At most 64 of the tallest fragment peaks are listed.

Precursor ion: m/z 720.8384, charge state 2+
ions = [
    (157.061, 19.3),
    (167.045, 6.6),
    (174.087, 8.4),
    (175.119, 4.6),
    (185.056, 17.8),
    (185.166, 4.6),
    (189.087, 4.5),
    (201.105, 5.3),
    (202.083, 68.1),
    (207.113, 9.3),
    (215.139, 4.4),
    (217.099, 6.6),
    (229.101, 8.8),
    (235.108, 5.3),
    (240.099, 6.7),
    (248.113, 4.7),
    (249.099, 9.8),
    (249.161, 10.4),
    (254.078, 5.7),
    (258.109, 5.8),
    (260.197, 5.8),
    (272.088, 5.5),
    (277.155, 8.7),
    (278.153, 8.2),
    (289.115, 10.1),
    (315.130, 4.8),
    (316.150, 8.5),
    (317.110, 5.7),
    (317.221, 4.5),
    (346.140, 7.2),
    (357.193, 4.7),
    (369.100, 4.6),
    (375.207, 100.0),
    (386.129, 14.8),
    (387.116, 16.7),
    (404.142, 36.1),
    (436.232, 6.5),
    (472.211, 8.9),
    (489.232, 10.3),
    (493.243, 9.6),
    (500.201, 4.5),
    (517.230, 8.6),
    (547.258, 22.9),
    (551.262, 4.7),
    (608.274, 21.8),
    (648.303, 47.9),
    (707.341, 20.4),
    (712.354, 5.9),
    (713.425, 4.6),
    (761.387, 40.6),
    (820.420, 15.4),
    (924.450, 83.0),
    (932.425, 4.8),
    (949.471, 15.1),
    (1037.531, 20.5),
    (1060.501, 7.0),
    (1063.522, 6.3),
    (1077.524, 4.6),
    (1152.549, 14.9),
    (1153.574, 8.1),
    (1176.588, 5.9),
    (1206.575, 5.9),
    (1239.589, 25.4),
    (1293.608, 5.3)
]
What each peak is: y(2) +MK 278.15, y(3) +P 375.21, y(5) +GD 547.26, y(6) +T 648.30, y(7) +I 761.39, y(8) +Y 924.45, y(9) +I 1037.53, y(11) +SD 1239.59, b(2) +SN 202.08, b(3) +S 289.12, b(4) +D 404.14, b(5) +I 517.23, y(3)-18 357.19, b(2)-17 185.06, b(3)-17 272.09, b(4)-18 386.13, b(4)-17 387.12, b(5)-17 500.20, a(2) 174.09, a(5) 489.23, int PM-28 201.11, int IT 215.14, int PM 229.10, int IY-28 249.16, int IY 277.16, int SDI 316.15, int NSD 317.11
Best candidate: SNSDIYITGDPMK 0.99
Chemical formula: C61H97N15O23S
Monoisotopic mass: 1439.6602 Da
Error: +1.4 ppm
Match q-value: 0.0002

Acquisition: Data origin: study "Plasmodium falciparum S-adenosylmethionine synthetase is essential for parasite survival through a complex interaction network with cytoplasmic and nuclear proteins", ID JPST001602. Protease for the digest: trypsin. Precursors were fragmented using HCD.